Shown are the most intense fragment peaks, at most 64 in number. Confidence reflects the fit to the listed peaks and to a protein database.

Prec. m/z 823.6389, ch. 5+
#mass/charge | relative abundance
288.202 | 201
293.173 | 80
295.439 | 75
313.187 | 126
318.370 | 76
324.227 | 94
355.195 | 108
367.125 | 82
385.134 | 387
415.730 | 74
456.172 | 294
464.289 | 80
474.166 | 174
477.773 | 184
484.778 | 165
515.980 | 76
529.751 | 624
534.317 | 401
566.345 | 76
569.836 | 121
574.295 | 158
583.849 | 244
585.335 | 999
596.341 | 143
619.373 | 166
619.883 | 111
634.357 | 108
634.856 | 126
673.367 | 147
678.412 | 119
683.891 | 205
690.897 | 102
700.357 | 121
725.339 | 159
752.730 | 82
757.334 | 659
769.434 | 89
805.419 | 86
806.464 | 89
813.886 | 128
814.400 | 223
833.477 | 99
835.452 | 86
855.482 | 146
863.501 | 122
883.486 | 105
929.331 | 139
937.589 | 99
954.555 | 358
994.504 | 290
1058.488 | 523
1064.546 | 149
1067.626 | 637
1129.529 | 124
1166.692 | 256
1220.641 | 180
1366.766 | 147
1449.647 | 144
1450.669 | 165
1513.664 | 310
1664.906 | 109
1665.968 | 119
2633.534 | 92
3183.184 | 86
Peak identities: 288.202 [y2], 585.335 [y5], 293.173 [y5++], 700.357 [y6], 814.400 [y7], 1058.488 [y9], 529.751 [y9++], 1129.529 [y10], 1513.664 [y14], 757.334 [y14++], 813.886 [y15++], 673.367 [b6], 954.555 [b9], 477.773 [b9++], 1067.626 [b10], 534.317 [b10++], 1166.692 [b11], 583.849 [b11++], 619.373 [b12++], 1366.766 [b13], 683.891 [b13++], 1664.906 [b16], 725.339 [y14-CH4SO++], 324.227 [internal IPL], 385.134 [internal PGDD], 456.172 [internal PGDDA], 474.166 [internal PM[Oxidation]ND], 574.295 [internal PEHPI]
Candidates, best first:
- VPEHPIPLALVAELGQPLISATLQLPGDDAPM[Oxidation]NDPAEIR: 0.90
Calculated mass: 4113.1456 Da
Precursor error: +3.0 ppm
Cleavages seen: 15 of 38
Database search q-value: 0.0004
Measured neutral mass: 4113.158 Da

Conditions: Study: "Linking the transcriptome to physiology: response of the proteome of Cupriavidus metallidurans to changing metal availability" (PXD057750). The sample under study is from Cupriavidus metallidurans CH34. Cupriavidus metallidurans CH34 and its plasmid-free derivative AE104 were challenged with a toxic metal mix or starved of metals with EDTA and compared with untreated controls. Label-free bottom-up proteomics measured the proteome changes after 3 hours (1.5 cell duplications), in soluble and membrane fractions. The protein sample was treated with trypsin for digestion. The instrument in this experiment was Orbitrap Exploris 480; ions were fragmented by HCD.